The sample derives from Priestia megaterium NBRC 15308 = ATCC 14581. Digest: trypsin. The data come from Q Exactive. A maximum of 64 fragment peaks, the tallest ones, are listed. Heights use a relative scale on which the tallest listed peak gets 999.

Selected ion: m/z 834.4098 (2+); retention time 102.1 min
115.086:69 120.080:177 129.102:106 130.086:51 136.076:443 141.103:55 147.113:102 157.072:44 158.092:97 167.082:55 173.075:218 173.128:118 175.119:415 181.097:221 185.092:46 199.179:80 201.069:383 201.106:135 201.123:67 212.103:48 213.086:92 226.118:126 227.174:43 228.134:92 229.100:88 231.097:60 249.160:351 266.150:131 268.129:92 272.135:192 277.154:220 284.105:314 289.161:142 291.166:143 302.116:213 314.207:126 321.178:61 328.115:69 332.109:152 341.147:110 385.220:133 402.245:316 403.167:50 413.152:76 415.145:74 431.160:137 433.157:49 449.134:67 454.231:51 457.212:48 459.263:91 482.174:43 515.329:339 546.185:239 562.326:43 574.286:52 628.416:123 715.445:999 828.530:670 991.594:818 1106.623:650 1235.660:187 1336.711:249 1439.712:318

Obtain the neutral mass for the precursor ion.
M = (m/z − 1.00728) × 2 = 1666.805 Da.

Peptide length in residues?
It has 14 residues.

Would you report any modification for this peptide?
No reportable modification.

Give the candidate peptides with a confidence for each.
MPCTEDYLSLILNR
Est. probability: 0.99

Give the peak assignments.
136.076 -> Y immonium | 158.092 -> y(1)-NH3 | 173.075 -> PC-CO internal | 173.128 -> LS-CO internal | 175.119 -> y(1) | 199.179 -> LI-CO internal | 201.069 -> PC internal | 201.106 -> a(2) | 201.123 -> LS internal | 213.086 -> TE-H2O internal | 227.174 -> LI internal | 228.134 -> LN internal | 229.100 -> b(2) | 231.097 -> TE internal | 249.160 -> YL-CO internal | 272.135 -> y(2)-NH3 | 277.154 -> YL internal | 284.105 -> PCT-H2O internal | 289.161 -> y(2) | 302.116 -> PCT internal | 314.207 -> LSL internal | 332.109 -> b(3) | 385.220 -> y(3)-NH3 | 402.245 -> y(3) | 415.145 -> b(4)-H2O | 431.160 -> PCTE internal | 433.157 -> b(4) | 449.134 -> CTED internal | 515.329 -> y(4) | 546.185 -> PCTED internal | 628.416 -> y(5) | 715.445 -> y(6) | 828.530 -> y(7) | 991.594 -> y(8) | 1106.623 -> y(9) | 1235.660 -> y(10) | 1336.711 -> y(11) | 1439.712 -> y(12)

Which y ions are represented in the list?
y1, y2, y3, y4, y5, y6, y7, y8, y9, y10, y11 and y12.